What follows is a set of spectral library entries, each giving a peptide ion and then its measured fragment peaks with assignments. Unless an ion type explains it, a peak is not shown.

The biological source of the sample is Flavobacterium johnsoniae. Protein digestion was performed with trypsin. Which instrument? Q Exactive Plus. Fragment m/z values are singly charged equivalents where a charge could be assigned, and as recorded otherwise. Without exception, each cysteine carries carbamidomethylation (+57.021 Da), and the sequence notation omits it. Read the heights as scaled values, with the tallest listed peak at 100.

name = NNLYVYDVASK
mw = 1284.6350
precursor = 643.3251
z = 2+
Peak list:
- mz:129.102 ab:9 y1-H2O
- mz:136.076 ab:20 Imm-Y
- mz:147.113 ab:8 y1
- mz:201.098 ab:9 a2
- mz:212.066 ab:34 b2-NH3
- mz:229.093 ab:100 b2
- mz:234.145 ab:14 y2
- mz:235.144 ab:7 int YV-CO
- mz:263.139 ab:6 int YV
- mz:277.155 ab:4 int LY
- mz:305.182 ab:22 y3
- mz:314.182 ab:4 a3
- mz:324.168 ab:3 b3-H2O
- mz:325.150 ab:19 b3-NH3
- mz:342.177 ab:55 b3
- mz:378.166 ab:17 int VYD
- mz:404.250 ab:19 y4
- mz:477.237 ab:5 int VYDV
- mz:488.214 ab:4 b4-NH3
- mz:519.278 ab:15 y5
- mz:541.229 ab:12 int YVYD
- mz:682.340 ab:57 y6
- mz:781.409 ab:69 y7
- mz:944.471 ab:85 y8
- mz:1057.556 ab:24 y9
Assignment confidence: 99%

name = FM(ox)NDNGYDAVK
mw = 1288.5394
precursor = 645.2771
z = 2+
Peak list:
- mz:120.081 ab:100 Imm-F
- mz:129.102 ab:75 y1-H2O
- mz:130.086 ab:44 y1-NH3
- mz:136.076 ab:31 Imm-Y
- mz:147.113 ab:64 y1
- mz:246.180 ab:11 y2
- mz:295.109 ab:23 b2
- mz:317.218 ab:10 y3
- mz:595.298 ab:11 y5
- mz:613.280 ab:16 parent-CH4SO^2
- mz:652.335 ab:10 y6
- mz:766.372 ab:19 y7
- mz:881.395 ab:20 y8
- mz:995.456 ab:47 y9
Assignment confidence: 99%

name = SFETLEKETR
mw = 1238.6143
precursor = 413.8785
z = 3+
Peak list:
- mz:86.097 ab:14 Imm-L/I
- mz:102.055 ab:6 Imm-E
- mz:120.081 ab:37 Imm-F
- mz:175.119 ab:5 y1
- mz:187.144 ab:20 int TL-CO
- mz:203.102 ab:4 int ET-CO
- mz:207.113 ab:100 a2
- mz:213.087 ab:8 int ET-H2O
- mz:215.139 ab:6 int TL
- mz:231.097 ab:4 int ET
- mz:235.108 ab:9 b2
- mz:243.132 ab:4 int LE
- mz:249.123 ab:6 int FE-CO
- mz:276.166 ab:26 y2
- mz:277.118 ab:5 int FE
- mz:405.209 ab:13 y3
- mz:533.304 ab:30 y4
- mz:644.335 ab:8 y5-H2O
- mz:662.346 ab:37 y5
- mz:775.430 ab:35 y6
- mz:858.468 ab:3 y7-H2O
- mz:876.477 ab:35 y7
- mz:987.510 ab:55 y8-H2O
- mz:1005.520 ab:32 y8
- mz:1152.588 ab:13 y9
Assignment confidence: 99%